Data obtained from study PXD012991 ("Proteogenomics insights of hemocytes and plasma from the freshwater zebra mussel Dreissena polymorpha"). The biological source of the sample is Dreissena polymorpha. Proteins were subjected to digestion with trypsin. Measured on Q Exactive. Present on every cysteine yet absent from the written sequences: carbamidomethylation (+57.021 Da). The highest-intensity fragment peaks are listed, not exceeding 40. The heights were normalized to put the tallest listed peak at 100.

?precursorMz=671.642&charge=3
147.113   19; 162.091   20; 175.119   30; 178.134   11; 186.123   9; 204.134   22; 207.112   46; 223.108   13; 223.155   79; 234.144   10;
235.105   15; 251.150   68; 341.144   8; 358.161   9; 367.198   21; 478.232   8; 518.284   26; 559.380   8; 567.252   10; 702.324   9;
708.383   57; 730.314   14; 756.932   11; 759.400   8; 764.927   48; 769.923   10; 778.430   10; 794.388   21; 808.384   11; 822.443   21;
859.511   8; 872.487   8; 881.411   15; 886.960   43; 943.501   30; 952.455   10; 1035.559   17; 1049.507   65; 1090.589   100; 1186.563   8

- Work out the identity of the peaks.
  {"147.11": "y1", "204.13": "y2", "367.20": "y3", "794.39": "y7", "881.41": "y8", "952.46": "y9", "1049.51": "y10", "1186.56": "y11", "808.38": "y16^2+", "235.11": "b2", "186.12": "y2-18", "478.23": "y4-17", "207.11": "a2"}

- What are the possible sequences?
  FSYGDASVHPASPAMQYGK
Confidence: high, 99%

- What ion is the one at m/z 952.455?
  Peak at m/z 952.455, assigned y9: the last 9 residues (ASPAMQYGK), charge 1+.

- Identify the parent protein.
  Uncharacterized protein (DPMN_131864, A0A9D4JBJ7), residues 207 to 225.